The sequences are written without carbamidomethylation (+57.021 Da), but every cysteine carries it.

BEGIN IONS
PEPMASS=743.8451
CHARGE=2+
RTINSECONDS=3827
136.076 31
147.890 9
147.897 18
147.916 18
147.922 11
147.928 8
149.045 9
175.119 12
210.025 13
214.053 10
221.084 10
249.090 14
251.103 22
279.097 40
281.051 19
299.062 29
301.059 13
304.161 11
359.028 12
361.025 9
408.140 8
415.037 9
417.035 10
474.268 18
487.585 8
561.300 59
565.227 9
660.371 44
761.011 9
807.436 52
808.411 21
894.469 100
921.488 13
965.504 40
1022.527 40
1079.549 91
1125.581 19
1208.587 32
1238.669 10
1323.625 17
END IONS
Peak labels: 175.119 -> y(1) +R, 304.161 -> y(2) +E, 474.268 -> y(4) +GL, 561.300 -> y(5) +S, 660.371 -> y(6) +V, 807.436 -> y(7) +F, 894.469 -> y(8) +S, 965.504 -> y(9) +A, 1022.527 -> y(10) +G, 1079.549 -> y(11) +G, 1208.587 -> y(12) +E, 1323.625 -> y(13) +D, 279.097 -> b(2) +YD, 408.140 -> b(3) +E, 251.103 -> a(2), 136.076 -> Imm-Y
Assignment: YDEGGASFVSGLER (very strong, 99%)
Chemical formula: C64H95N17O24 | Calculated monoisotopic mass: 1485.6736 Da | Matched intensity: 66% | Taxon: Dehalococcoides mccartyi | Measured neutral mass: 1485.676 Da | Stretches of unproven order: G11-L12

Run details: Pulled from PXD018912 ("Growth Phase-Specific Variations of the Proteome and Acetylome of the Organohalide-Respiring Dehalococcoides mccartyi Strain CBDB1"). Sample origin: Dehalococcoides mccartyi CBDB1. Experimental condition: strain: CBDB1; material: cells; medium: carbonate-buffered synthetic medium with acetate, hydrogen and 1,2,3-trichlorobenzene. Proteins were subjected to digestion with trypsin.